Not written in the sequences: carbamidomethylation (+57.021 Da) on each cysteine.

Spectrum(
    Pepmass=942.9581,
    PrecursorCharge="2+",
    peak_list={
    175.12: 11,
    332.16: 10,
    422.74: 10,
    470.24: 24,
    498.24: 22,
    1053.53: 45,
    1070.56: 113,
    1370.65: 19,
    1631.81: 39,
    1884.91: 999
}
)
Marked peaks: y_1 175.12; y_9 1070.56; y_14 1631.81; b_5 498.24; y_9-17 1053.53; y_12-17 1370.65; a_5 470.24; p 1884.91
Best match: (pyro)-QAAPFSTEPEAIAERER
Match probability: 90%
Competing matches: -
PTMs: cyclisation to pyroglutamate on the N-terminus
Chemical formula: C81H125N23O29
Theoretical neutral mass: 1883.9014 Da
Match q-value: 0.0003
Precursor neutral mass: 1883.902 Da
Residues whose order the peaks leave open: Q1-A3, P4-F5, S6-E8, P9-E16

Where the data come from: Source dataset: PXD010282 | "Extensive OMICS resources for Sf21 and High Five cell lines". Organisms in this study: Spodoptera frugiperda and Trichoplusia ni. The sample: strain: High Five; material: cells; extract: tryptic peptides, high pH reversed-phase prefractionated; method: MaxQuant Andromeda peak list, HCD FTMS. The digesting enzyme was trypsin. These are deconvoluted peaks, so an ion of higher charge, the precursor included, can appear at its 1+ m/z.